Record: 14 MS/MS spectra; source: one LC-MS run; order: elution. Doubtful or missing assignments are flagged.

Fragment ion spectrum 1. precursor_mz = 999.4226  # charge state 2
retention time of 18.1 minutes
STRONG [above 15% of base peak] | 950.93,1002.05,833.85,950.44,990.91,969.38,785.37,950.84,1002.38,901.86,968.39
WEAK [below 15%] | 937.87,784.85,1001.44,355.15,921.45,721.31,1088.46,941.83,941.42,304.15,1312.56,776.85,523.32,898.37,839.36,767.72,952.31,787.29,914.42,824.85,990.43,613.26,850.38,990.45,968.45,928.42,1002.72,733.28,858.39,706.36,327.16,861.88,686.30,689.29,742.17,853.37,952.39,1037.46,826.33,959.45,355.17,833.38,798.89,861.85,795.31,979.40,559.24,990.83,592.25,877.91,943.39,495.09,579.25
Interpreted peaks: 304.15: a(3); 579.25: PEQSH internal; 613.26: y(10)^2; 686.30: b(6); 706.36: y(6); 824.85: y(14)-H2O^2; 833.85: y(14)^2; 898.37: y(15)^2; 921.45: y(8); 950.44: precursor-H3PO4^2; 979.40: b(9)-H3PO4; 990.43: precursor-H2O^2; 990.91: precursor-NH3^2; 1088.46: y(9); 1312.56: y(11)
Proposed peptide: TTEPEQSHS[Phospho]NTSTLTER
Reliability: more likely than not, 80%
Next best: none

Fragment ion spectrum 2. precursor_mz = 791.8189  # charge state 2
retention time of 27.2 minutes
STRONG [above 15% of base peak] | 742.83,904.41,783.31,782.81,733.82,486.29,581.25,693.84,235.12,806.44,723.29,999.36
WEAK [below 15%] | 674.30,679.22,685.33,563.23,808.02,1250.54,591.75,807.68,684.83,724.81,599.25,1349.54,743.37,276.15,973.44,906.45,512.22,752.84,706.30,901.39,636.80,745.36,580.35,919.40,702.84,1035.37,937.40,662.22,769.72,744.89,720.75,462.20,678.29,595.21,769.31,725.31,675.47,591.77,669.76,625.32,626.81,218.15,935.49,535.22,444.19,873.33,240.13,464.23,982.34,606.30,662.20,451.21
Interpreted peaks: 235.12: b(2); 276.15: y(2); 444.19: y(8)-NH3^2; 486.29: y(4); 512.22: b(4); 581.25: b(5)-H3PO4; 662.20: b(5)-NH3; 674.30: y(12)-H3PO4^2; 678.29: b(6)-H3PO4; 679.22: b(5); 723.29: y(12)^2; 742.83: precursor-H3PO4^2; 782.81: precursor-H2O^2; 783.31: precursor-H2O^2 iso1; 806.44: y(8)-H3PO4; 873.33: b(7); 904.41: y(8); 973.44: y(9)-H3PO4; 999.36: b(9)-H3PO4; 1250.54: y(11)-H3PO4
Proposed peptide: HPNYS[Phospho]PPGS[Phospho]PIEK
Reliability: almost certain, 99%
Next best: none
Organism: Homo sapiens | Residues the ladder does not order: N3-Y4, G8-S9, P10-I11, E12-K13

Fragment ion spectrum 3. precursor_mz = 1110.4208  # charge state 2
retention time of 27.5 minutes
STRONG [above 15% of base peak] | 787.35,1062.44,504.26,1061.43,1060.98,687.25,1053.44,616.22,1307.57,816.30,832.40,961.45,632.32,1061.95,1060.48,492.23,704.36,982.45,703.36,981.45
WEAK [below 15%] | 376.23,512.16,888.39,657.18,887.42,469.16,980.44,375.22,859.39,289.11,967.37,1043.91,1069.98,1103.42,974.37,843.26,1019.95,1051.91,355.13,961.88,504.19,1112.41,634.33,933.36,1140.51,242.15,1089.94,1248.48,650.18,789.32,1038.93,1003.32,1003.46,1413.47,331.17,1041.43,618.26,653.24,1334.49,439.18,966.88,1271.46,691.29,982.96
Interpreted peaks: 375.22: y(3); 504.26: y(4); 616.22: b(7)-H3PO4; 632.32: y(5); 657.18: b(6); 687.25: b(8)-H3PO4; 703.36: y(6); 816.30: b(9)-H3PO4; 832.40: y(7); 961.45: y(8); 966.88: y(17)^2; 1061.43: precursor-H3PO4^2
Proposed peptide: AESSDS[Phospho]GAESEEEEAQEEVK
Reliability: about even, 40%
Next best: AESS[Phospho]DSGAESEEEEAQEEVK (less likely, 25%); AESSDSGAES[Phospho]EEEEAQEEVK (less likely, 20%); AES[Phospho]SDSGAESEEEEAQEEVK (less likely, 10%)
Too few site-determining ions to place the modification firmly.
Organism: Homo sapiens

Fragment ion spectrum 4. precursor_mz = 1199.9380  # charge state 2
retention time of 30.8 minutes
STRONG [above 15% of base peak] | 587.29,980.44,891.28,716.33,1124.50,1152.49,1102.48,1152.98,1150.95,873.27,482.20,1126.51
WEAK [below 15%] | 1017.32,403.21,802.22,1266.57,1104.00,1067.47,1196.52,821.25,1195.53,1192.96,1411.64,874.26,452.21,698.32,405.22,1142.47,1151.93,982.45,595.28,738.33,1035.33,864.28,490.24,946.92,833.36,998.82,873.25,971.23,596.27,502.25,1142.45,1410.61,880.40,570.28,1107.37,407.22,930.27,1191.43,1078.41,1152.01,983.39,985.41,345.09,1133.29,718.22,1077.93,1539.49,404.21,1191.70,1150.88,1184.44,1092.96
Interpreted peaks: 403.21: y(3); 490.24: y(4); 587.29: y(5); 698.32: y(6)-H2O; 716.33: y(6); 833.36: y(17)-H3PO4^2; 891.28: b(9)-H3PO4; 971.23: b(9)-H2O; 980.44: y(8); 985.41: y(20)-H3PO4^2; 1035.33: b(11)-H3PO4; 1067.47: y(9); 1124.50: y(10); 1150.95: precursor-H3PO4^2; 1191.43: precursor-NH3^2; 1195.53: y(11); 1266.57: y(12); 1410.61: y(14)
Proposed peptide: EDSC[Carbamidomethyl]SGS[Phospho]DAGSAAGSTYEPSPMR
Reliability: more likely than not, 65%
Next best: EDSC[Carbamidomethyl]S[Phospho]GSDAGSAAGSTYEPSPMR (less likely, 15%); EDSC[Carbamidomethyl]SGSDAGS[Phospho]AAGSTYEPSPMR (less likely, 10%); EDS[Phospho]C[Carbamidomethyl]SGSDAGSAAGSTYEPSPMR (less likely, 5%)
Too few site-determining ions to place the modification firmly.
Organism: Homo sapiens

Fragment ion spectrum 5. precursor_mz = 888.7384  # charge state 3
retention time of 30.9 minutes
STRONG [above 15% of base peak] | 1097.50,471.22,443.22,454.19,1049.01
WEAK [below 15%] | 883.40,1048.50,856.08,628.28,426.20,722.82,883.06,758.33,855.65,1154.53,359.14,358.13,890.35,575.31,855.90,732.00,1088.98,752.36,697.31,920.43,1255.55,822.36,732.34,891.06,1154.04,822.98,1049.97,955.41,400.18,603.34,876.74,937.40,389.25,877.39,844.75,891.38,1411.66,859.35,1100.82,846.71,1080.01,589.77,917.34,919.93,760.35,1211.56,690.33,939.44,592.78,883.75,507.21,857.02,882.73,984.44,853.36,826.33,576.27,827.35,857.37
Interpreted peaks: 358.13: b(4); 389.25: y(3); 400.18: GDNI internal; 443.22: a(5); 454.19: b(5)-NH3; 471.22: b(5); 575.31: y(5); 628.28: y(11)^2; 690.33: y(6); 697.31: b(7); 855.90: y(16)^2; 856.08: precursor-H3PO4^3; 882.73: precursor-H2O^3; 883.06: precursor-NH3^3; 883.40: precursor-NH3^3 iso1; 919.93: y(17)^2; 920.43: y(17)^2 iso1; 937.40: b(9)-NH3; 984.44: y(18)^2; 1048.50: y(20)-H3PO4^2; 1049.01: y(20)-H3PO4^2 iso1; 1088.98: y(20)-NH3^2; 1097.50: y(20)^2; 1154.04: y(21)^2; 1255.55: y(11)
Proposed peptide: AGDNIPEEQPVASTPTTVS[Phospho]DGENKK
Reliability: less likely, 35%
Next best: AGDNIPEEQPVASTPT[Phospho]TVSDGENKK (less likely, 30%); AGDNIPEEQPVASTPTT[Phospho]VSDGENKK (less likely, 25%)
Too few site-determining ions to place the modification firmly.
Organism: Homo sapiens

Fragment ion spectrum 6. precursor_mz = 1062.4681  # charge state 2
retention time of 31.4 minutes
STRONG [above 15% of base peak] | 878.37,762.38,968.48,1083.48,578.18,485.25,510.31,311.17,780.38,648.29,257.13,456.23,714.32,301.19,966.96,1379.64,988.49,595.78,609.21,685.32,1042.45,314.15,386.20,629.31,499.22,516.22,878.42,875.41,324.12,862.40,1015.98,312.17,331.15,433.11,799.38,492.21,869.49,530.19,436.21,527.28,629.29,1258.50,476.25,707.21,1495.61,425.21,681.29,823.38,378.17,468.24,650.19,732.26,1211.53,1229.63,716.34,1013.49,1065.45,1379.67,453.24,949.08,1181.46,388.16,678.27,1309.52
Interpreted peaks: 301.19: y(3); 331.15: b(3); 386.20: GQIS internal; 516.22: b(5); 527.28: y(5); 578.18: PSS[Phospho]PE internal; 629.31: b(6); 716.34: b(7); 780.38: y(8)-H3PO4; 878.37: y(8); 1013.49: precursor-H3PO4^2; 1083.48: y(11)-H3PO4; 1181.46: y(11); 1309.52: y(12); 1495.61: y(14)
Proposed peptide: MQAGQISVQSSEPSS[Phospho]PEPGK
Reliability: more likely than not, 75%
Next best: MQAGQISVQSSEPS[Phospho]SPEPGK (less likely, 15%)
Too few site-determining ions to place the modification firmly.
Organism: Homo sapiens

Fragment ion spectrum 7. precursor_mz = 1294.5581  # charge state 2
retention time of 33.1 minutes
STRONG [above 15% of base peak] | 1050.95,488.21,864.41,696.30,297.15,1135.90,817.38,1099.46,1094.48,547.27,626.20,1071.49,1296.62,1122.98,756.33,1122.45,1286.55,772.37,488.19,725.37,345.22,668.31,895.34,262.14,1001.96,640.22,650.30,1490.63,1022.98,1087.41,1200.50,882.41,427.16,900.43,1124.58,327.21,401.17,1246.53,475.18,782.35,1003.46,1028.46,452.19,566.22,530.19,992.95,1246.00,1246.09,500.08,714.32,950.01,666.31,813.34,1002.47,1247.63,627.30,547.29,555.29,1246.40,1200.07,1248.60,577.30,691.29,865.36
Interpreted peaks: 345.22: y(3); 488.21: b(5); 547.29: y(5); 696.30: b(7)-NH3; 782.35: b(8)-H2O; 864.41: y(8); 882.41: b(9)-NH3; 1001.96: y(21)-H3PO4^2; 1002.47: y(10)-H2O; 1003.46: y(10)-NH3; 1050.95: y(21)^2; 1094.48: y(22)^2
Proposed peptide: SANQSPQSVGSSGVDS[Phospho]GVESTSDGLR
Reliability: about even, 45%
Next best: SANQSPQSVGSSGVDSGVES[Phospho]TSDGLR (less likely, 5%)
Too few site-determining ions to place the modification firmly.

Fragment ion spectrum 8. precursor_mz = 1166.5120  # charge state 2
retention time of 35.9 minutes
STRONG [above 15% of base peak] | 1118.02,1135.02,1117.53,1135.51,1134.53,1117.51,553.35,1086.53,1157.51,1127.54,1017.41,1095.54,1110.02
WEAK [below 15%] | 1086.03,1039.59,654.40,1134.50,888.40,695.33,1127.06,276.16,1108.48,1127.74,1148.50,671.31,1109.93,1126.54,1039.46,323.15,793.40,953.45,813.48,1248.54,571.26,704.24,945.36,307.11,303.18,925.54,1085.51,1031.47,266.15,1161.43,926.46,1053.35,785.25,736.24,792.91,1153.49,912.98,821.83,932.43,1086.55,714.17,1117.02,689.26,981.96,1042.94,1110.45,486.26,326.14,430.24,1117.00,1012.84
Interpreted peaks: 553.35: y(5); 654.40: y(6); 704.24: b(12)^2; 888.40: y(16)-NH3^2; 925.54: y(9); 932.43: y(17)^2; 1039.59: y(10); 1117.53: precursor-H3PO4^2; 1157.51: precursor-H2O^2
Proposed peptide: YGTM[Oxidation]AEGRS[Phospho]EDNLSATPPALR
Reliability: more likely than not, 80%
Next best: YGT[Phospho]M[Oxidation]AEGRSEDNLSATPPALR (less likely, 5%)
Too few site-determining ions to place the modification firmly.
Organism: Homo sapiens

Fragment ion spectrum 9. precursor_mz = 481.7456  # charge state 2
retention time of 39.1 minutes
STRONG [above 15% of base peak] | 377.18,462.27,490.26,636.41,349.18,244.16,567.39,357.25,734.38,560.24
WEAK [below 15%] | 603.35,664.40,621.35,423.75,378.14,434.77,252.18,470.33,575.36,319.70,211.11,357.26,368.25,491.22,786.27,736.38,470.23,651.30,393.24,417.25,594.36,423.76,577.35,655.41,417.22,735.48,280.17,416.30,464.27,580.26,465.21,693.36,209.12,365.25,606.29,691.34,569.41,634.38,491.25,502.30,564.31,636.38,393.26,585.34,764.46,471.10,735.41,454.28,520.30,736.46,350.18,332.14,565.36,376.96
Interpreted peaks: 211.11: b(2)-H2O; 244.16: y(2); 357.25: y(3); 368.25: y(7)-H3PO4^2; 417.22: y(7)^2; 470.33: y(4); 567.39: y(5); 621.35: b(6)-H3PO4; 636.41: y(6)-H3PO4; 734.38: y(6); 735.48: y(7)-H3PO4
Proposed peptide: EVS[Phospho]PLLPK
Reliability: almost certain, 99%
Next best: none
Organism: Homo sapiens | Residues the ladder does not order: P7-K8

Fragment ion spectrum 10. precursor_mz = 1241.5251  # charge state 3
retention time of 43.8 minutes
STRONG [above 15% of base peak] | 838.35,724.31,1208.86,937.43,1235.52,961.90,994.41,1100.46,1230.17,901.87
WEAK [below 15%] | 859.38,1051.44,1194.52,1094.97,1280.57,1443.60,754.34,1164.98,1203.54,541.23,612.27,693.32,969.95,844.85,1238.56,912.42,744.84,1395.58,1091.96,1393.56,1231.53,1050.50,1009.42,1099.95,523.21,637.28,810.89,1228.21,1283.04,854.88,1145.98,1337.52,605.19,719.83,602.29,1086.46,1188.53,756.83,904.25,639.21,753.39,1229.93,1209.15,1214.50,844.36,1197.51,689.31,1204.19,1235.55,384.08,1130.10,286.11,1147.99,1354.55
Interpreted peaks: 384.08: b(3); 541.23: b(6)-H3PO4; 612.27: b(7)-H3PO4; 637.28: y(5); 639.21: b(6); 724.31: y(6); 838.35: y(7); 844.36: y(14)^2; 844.85: y(14)^2 iso1; 859.38: b(17)-H2O^2; 912.42: b(19)-H3PO4^2; 937.43: y(8); 994.41: y(17)^2; 1009.42: b(20)-H2O^2; 1050.50: y(9); 1099.95: b(21)^2; 1208.86: precursor-H3PO4^3; 1235.52: precursor-H2O^3; 1235.55: b(13)-H3PO4; 1280.57: y(11); 1393.56: b(26)^2; 1395.58: y(12)
Proposed peptide: TS[Phospho]DPSAAVNHVSSTTSLGENYEDDDLVNSDEVM[Oxidation]K
Reliability: less likely, 35%
Next best: T[Phospho]SDPSAAVNHVSSTTSLGENYEDDDLVNSDEVM[Oxidation]K (less likely, 25%); TSDPS[Phospho]AAVNHVSSTTSLGENYEDDDLVNSDEVM[Oxidation]K (less likely, 15%); TSDPSAAVNHVS[Phospho]STTSLGENYEDDDLVNSDEVM[Oxidation]K (less likely, 10%)
Too few site-determining ions to place the modification firmly.

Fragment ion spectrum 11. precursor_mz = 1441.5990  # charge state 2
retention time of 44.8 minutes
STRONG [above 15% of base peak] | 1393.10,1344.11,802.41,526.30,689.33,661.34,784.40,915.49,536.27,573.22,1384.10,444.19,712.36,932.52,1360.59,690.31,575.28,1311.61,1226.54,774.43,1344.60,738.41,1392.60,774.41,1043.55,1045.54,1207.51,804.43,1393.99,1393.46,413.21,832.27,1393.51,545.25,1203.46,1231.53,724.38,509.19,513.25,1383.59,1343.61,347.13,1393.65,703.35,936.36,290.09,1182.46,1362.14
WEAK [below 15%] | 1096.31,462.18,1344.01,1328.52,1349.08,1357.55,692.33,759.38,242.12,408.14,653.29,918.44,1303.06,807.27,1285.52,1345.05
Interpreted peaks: 413.21: y(3); 526.30: y(4); 661.34: a(7); 689.33: b(7); 712.36: y(6); 738.41: b(8)-CH4SO; 784.40: b(8)-H2O; 802.41: b(8); 915.49: b(9); 1043.55: b(10); 1343.61: b(12); 1392.60: precursor-H3PO4^2; 1393.51: y(12)-NH3
Proposed peptide: VQSGM[Oxidation]GLILQGY[Phospho]ESGS[Phospho]EEEGEIHEK
Reliability: about even, 45%
Next best: VQSGM[Oxidation]GLILQGYES[Phospho]GS[Phospho]EEEGEIHEK (less likely, 25%); VQSGM[Oxidation]GLILQGY[Phospho]ES[Phospho]GSEEEGEIHEK (less likely, 20%)
Too few site-determining ions to place the modification firmly.
Organism: Homo sapiens

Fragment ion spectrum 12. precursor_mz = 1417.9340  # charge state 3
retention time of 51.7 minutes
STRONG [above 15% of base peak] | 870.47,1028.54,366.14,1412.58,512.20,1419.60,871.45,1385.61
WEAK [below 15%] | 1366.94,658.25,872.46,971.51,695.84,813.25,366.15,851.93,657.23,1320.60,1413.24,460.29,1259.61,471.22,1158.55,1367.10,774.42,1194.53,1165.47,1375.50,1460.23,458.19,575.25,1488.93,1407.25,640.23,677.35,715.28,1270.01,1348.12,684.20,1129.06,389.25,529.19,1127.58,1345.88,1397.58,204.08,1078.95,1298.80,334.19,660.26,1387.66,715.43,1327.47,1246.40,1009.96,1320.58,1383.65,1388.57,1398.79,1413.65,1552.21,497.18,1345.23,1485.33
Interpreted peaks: 389.25: y(3); 458.19: NDEV internal; 460.29: y(4); 684.20: b(5); 813.25: b(6); 870.47: y(8); 971.51: y(9); 1028.54: y(10); 1327.47: b(23)^2; 1375.50: b(24)-NH3^2
Proposed peptide: HTSDY[Phospho]EDTDTEGGAYTDQELDETLNDEVGTPPESAITR
Reliability: less likely, 25%
Next best: HTS[Phospho]DYEDTDTEGGAYTDQELDETLNDEVGTPPESAITR (less likely, 20%); HT[Phospho]SDYEDTDTEGGAYTDQELDETLNDEVGTPPESAITR (less likely, 10%)
Too few site-determining ions to place the modification firmly.

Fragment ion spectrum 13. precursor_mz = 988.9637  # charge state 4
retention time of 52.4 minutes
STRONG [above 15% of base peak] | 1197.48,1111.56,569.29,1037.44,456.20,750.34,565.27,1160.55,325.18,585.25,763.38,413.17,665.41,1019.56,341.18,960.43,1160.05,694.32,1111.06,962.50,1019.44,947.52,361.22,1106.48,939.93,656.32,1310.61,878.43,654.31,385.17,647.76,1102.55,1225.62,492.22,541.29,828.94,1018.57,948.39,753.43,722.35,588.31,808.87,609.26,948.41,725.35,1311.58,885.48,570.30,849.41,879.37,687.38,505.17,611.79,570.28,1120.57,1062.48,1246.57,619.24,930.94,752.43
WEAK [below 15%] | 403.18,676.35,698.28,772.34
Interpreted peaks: 385.17: b(4); 619.24: b(6)-H2O; 647.76: b(12)^2; 665.41: y(6)-H3PO4; 750.34: b(7); 752.43: y(7)-H3PO4; 763.38: y(6); 808.87: b(15)-H2O^2; 849.41: y(22)^3; 879.37: b(8); 948.41: b(9)-H2O; 1019.44: b(10)-H2O; 1037.44: b(10); 1111.06: y(20)-H3PO4^2; 1160.05: y(20)^2; 1160.55: b(21)-H2O^2; 1197.48: b(11); 1246.57: b(23)-H2O^2
Proposed peptide: EGPTDHLESAC[Carbamidomethyl]PLNLPLQNNHTAADMYLSPVRS[Phospho]PK
Reliability: highly likely, 90%
Next best: none
Organism: Homo sapiens | Residues the ladder does not order: E1-T4, D5-L7, S9-A10, N14-L15, P16-S29, P30-K35

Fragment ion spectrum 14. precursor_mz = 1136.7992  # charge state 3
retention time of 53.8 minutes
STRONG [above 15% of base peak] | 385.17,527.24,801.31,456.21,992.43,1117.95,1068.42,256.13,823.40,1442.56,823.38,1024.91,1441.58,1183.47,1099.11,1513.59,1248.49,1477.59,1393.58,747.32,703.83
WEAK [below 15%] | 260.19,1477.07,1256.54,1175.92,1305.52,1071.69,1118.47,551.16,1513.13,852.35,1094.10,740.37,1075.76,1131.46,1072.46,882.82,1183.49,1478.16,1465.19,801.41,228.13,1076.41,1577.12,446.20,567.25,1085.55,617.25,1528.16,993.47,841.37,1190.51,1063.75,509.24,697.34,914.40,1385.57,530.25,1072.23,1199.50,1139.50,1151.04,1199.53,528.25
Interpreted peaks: 228.13: a(3); 256.13: b(3); 385.17: b(4); 456.21: b(5); 509.24: b(6)-H2O; 527.24: b(6); 801.31: b(8); 852.35: y(15)^2; 914.40: b(9); 992.43: y(9); 1024.91: y(18)^2; 1068.42: y(19)^2; 1099.11: y(30)^3; 1117.95: y(20)^2; 1248.49: b(23)-H2O^2; 1256.54: b(12)-NH3; 1305.52: b(24)-H2O^2; 1441.58: y(25)^2; 1477.07: y(26)^2; 1528.16: y(28)-H3PO4^2; 1577.12: y(28)^2
Proposed peptide: [Acetyl]-AAAEAANC[Carbamidomethyl]IMEVSC[Carbamidomethyl]GQAESS[Phospho]EKPNAEDMTSK
Reliability: about even, 45%
Next best: [Acetyl]-AAAEAANC[Carbamidomethyl]IMEVSC[Carbamidomethyl]GQAES[Phospho]SEKPNAEDMTSK (about even, 40%)
Too few site-determining ions to place the modification firmly.

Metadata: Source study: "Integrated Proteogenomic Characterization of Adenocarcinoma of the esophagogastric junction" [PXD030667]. Source organism: Homo sapiens. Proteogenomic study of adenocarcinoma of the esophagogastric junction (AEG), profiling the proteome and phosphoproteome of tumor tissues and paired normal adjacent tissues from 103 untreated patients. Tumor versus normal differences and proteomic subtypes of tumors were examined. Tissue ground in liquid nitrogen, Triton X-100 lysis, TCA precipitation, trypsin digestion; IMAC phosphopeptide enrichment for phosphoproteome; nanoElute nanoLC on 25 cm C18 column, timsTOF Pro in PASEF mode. Proteins were subjected to digestion with trypsin.